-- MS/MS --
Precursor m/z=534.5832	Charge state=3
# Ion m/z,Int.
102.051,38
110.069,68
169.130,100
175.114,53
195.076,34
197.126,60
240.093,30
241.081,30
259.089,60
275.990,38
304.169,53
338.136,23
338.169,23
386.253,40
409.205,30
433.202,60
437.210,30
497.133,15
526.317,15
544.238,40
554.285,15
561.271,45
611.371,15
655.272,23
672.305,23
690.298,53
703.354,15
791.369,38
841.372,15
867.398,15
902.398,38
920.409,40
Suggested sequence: EEPVVQETEQEER
Certainty: very high
Formula: C65H104N18O29
Calculated mass: 1600.7217 Da
Mass error: +3.8 ppm
Explained intensity: 47%
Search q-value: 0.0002
Observed mass: 1600.728 Da
Residues the ladder does not order: P3-V5, E12-R13
Identified fragments: y2+ at 304.17, y3+ at 433.20, y4+ at 561.27, y5+ at 690.30, y6+ at 791.37, y7+ at 920.41, b2+ at 259.09, b5+ at 554.29, y4-NH3+ at 544.24, y5-H2O+ at 672.31, y7-H2O+ at 902.40, b2-H2O+ at 241.08, b3-H2O+ at 338.14, b4-H2O+ at 437.21

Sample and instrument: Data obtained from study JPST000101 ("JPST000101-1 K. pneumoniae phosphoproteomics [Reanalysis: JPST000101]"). Species sampled: Klebsiella pneumoniae. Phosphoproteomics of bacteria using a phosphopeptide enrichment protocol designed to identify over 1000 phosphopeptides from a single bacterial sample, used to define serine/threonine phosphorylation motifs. Experimental condition: extract: phosphopeptide enrichment. enzyme=trypsin. Acquisition was done on TripleTOF 5600.